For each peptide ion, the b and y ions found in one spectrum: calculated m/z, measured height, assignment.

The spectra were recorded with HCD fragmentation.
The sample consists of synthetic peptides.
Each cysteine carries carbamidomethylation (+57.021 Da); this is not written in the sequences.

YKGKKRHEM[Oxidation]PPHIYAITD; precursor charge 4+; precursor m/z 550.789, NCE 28
134.045: 26 (y1)
235.092: 25 (y2)
292.166: 2 (b2)
502.598: 9 (b12+++)
514.293: 1 (b8++)
540.293: 16 (b13+++)
594.647: 33 (b14+++)
618.326: 100 (b15+++)
636.338: 1 (b10++)
656.021: 10 (b16+++)
689.703: 10 (b17+++)
753.393: 12 (b12++)
809.935: 5 (b13++)
891.467: 2 (b14++)
926.986: 8 (b15++)
983.528: 2 (b16++)

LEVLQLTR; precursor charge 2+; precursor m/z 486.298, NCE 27
175.119: 15 (y1)
243.134: 83 (b2)
259.158: 3 (y4++)
276.167: 7 (y2)
315.700: 2 (y5++)
342.202: 23 (b3)
365.235: 4 (y6++)
389.251: 15 (y3)
429.756: 1 (y7++)
455.286: 2 (b4)
517.309: 40 (y4)
630.393: 62 (y5)
729.462: 100 (y6)
858.504: 20 (y7)

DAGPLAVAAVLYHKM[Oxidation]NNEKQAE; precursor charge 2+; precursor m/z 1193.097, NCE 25
454.230: 10 (b5)
475.251: 31 (y4)
525.267: 28 (b6)
604.294: 7 (y5)
624.335: 26 (b7)
695.372: 22 (b8)
766.409: 29 (b9)
832.380: 11 (y7)
865.478: 36 (b10)
930.967: 9 (y16++)
966.486: 10 (y17++)
978.562: 22 (b11)
979.415: 6 (y8)
1020.023: 79 (b19++)
1071.554: 10 (y19++)
1084.052: 73 (b20++)
1100.065: 26 (y20++)
1107.510: 21 (y9)
1119.570: 100 (b21++)
1135.583: 76 (y21++)
1244.569: 23 (y10)
1278.684: 14 (b13)
1407.632: 11 (y11)
1520.716: 8 (y12)

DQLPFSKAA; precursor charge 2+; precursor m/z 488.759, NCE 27
161.092: 2 (y2)
244.093: 100 (b2)
289.187: 4 (y3)
310.674: 7 (y6++)
357.177: 18 (b3)
367.216: 3 (y7++)
376.219: 6 (y4)
408.716: 1 (b7++)
431.245: 1 (y8++)
444.235: 1 (b8++)
454.230: 1 (b4)
523.287: 3 (y5)
601.298: 1 (b5)
620.340: 91 (y6)
688.330: 1 (b6)
733.424: 18 (y7)
816.425: 1 (b7)
887.462: 1 (b8)

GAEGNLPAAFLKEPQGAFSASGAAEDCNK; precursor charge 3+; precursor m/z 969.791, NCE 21
129.066: 2 (b2)
147.113: 1 (y1)
258.108: 2 (b3)
261.156: 1 (y2)
315.130: 1 (b4)
421.186: 2 (y3)
429.173: 4 (b5)
536.213: 4 (y4)
542.257: 29 (b6)
628.764: 1 (y12++)
639.310: 2 (b7)
649.841: 1 (b13++)
665.256: 4 (y5)
692.794: 1 (y14++)
710.347: 1 (b8)
736.293: 7 (y6)
762.396: 2 (b15++)
781.384: 4 (b9)
790.907: 2 (b16++)
805.349: 11 (y16++)
807.330: 3 (y7)
826.426: 5 (b17++)
864.352: 11 (y8)
869.870: 1 (y17++)
899.960: 6 (b18++)
928.452: 4 (b10)
933.918: 6 (y18++)
943.476: 4 (b19++)
951.384: 15 (y9)
978.994: 3 (b20++)
990.460: 9 (y19++)
1022.421: 7 (y10)
1041.536: 3 (b11)
1063.994: 7 (y20++)
1086.540: 2 (b23++)
1099.513: 5 (y21++)
1109.453: 12 (y11)
1122.058: 1 (b24++)
1135.031: 3 (y22++)
1183.558: 100 (y23++)
1186.579: 1 (b25++)
1240.100: 6 (y24++)
1244.093: 1 (b26++)
1256.521: 7 (y12)
1297.121: 3 (y25++)
1298.674: 6 (b13)
1325.632: 3 (y26++)
1327.558: 2 (y13)
1384.580: 3 (y14)
1609.691: 3 (y16)

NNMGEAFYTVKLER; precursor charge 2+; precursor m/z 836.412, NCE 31
175.119: 16 (y1)
229.093: 100 (b2)
304.162: 9 (y2)
360.134: 27 (b3)
417.155: 8 (b4)
417.246: 17 (y3)
454.764: 2 (y7++)
528.298: 6 (y8++)
545.341: 22 (y4)
546.198: 7 (b5)
563.816: 7 (y9++)
617.235: 6 (b6)
628.338: 4 (y10++)
644.409: 12 (y5)
656.848: 12 (y11++)
722.369: 18 (y12++)
745.457: 30 (y6)
764.303: 2 (b7)
779.390: 7 (y13++)
908.520: 49 (y7)
1055.588: 43 (y8)
1126.625: 47 (y9)
1255.668: 14 (y10)
1312.690: 63 (y11)
1368.662: 1 (b12)
1443.730: 17 (y12)
1497.704: 1 (b13)

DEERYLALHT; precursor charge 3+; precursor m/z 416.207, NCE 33
120.066: 100 (y1)
129.066: 6 (y2++)
245.077: 14 (b2)
257.124: 75 (y2)
277.668: 5 (y5++)
370.208: 11 (y3)
441.246: 23 (y4)
501.772: 10 (y8++)
530.221: 34 (b4)
554.330: 5 (y5)
566.293: 9 (y9++)
693.284: 12 (b5)

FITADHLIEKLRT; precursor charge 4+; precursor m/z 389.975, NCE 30
261.160: 16 (b2)
276.167: 28 (y2)
337.210: 8 (y8+++)
389.251: 65 (y3)
399.231: 20 (y10+++)
432.914: 34 (y11+++)
433.245: 19 (b4)
436.782: 18 (y7++)
505.311: 100 (y8++)
517.346: 60 (y4)
562.825: 64 (y9++)
598.343: 88 (y10++)
646.388: 84 (y5)
648.867: 92 (y11++)
759.472: 98 (y6)
872.556: 61 (y7)

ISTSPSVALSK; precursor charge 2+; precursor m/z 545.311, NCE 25
147.113: 12 (y1)
201.123: 75 (b2)
234.145: 9 (y2)
302.171: 6 (b3)
347.229: 3 (y3)
351.213: 45 (y7++)
389.203: 12 (b4)
394.729: 8 (y8++)
418.266: 7 (y4)
445.253: 12 (y9++)
488.769: 6 (y10++)
701.419: 100 (y7)
743.393: 3 (b8)
788.451: 48 (y8)
889.499: 95 (y9)
976.531: 67 (y10)